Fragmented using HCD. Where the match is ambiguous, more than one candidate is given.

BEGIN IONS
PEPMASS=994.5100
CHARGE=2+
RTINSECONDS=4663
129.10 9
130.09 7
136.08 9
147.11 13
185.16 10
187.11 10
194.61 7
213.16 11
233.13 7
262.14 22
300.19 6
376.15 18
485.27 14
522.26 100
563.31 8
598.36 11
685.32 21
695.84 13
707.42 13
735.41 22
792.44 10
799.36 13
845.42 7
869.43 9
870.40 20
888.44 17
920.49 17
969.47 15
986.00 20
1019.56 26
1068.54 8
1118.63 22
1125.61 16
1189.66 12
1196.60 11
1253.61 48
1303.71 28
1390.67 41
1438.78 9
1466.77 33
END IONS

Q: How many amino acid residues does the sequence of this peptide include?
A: 19 residues.

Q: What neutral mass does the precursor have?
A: 1987.005 Da, the result of (m/z minus 1.00728) times 2.

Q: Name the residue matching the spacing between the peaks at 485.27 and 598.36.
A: Gap 113.09: leucine or isoleucine (L/I), residue mass 113.08.

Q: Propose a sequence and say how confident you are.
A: VLSANLHGGAVVANYPYDK
Estimated confidence: 99%

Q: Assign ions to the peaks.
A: {"y4": 522.26, "y12": 1253.61, "y13": 1390.67, "b15": 1466.77, "b14": 1303.71, "b11": 1019.56, "b12": 1118.63, "b7": 735.41, "y2": 262.14, "y5": 685.32, "y7": 870.40, "precursor-17(2+)": 986.00, "internal PYD": 376.15, "y17(2+)": 888.44, "b10": 920.49, "y8": 969.47, "b5": 485.27, "y6": 799.36, "y1": 147.11, "a7": 707.42, "y13(2+)": 695.84, "b13": 1189.66, "b6": 598.36, "b2": 213.16, "y11": 1196.60, "a2": 185.16, "b8": 792.44, "Y immonium": 136.08, "y1-18": 129.10, "a15": 1438.78, "y9": 1068.54, "y1-17": 130.09, "b3": 300.19}

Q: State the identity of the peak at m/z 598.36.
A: You are looking at b6 at m/z 598.36, which corresponds to the first 6 residues (VLSANL), charge 1+.

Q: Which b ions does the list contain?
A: b2, b3, b5, b6, b7, b8, b10, b11, b12, b13, b14 and b15.

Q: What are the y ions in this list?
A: y1, y2, y4, y5, y6, y7, y8, y9, y11, y12, y13 and y17.